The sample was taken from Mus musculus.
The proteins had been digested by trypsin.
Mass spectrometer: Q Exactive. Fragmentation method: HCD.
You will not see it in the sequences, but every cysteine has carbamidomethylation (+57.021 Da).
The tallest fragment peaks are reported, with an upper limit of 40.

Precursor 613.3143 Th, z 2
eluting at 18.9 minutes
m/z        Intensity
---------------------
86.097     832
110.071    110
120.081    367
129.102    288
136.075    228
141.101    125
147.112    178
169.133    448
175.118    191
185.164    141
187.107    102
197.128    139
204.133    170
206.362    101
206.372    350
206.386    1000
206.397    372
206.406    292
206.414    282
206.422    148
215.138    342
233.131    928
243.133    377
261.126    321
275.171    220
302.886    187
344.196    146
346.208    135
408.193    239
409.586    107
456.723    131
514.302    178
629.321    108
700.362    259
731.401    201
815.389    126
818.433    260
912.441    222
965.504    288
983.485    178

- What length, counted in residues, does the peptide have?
  12 residues in total.

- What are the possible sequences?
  {"M[+15.9949]LFSGTNIAAGK": "secure"}

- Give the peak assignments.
  147.11 y1; 204.13 y2; 275.17 y3; 346.21 y4; 731.40 y8; 818.43 y9; 965.50 y10; 261.13 b2; 408.19 b3; 129.10 y1-H2O; 187.11 y2-NH3; 197.13 b2-CH4SO; 344.20 b3-CH4SO; 233.13 a2; 86.10 L/I immonium; 120.08 F immonium

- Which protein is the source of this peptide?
  Sarcoplasmic/endoplasmic reticulum calcium ATPase 1 (Atp2a1, Q8R429), residues 207 to 218; it is shared, with other genes numbering 1.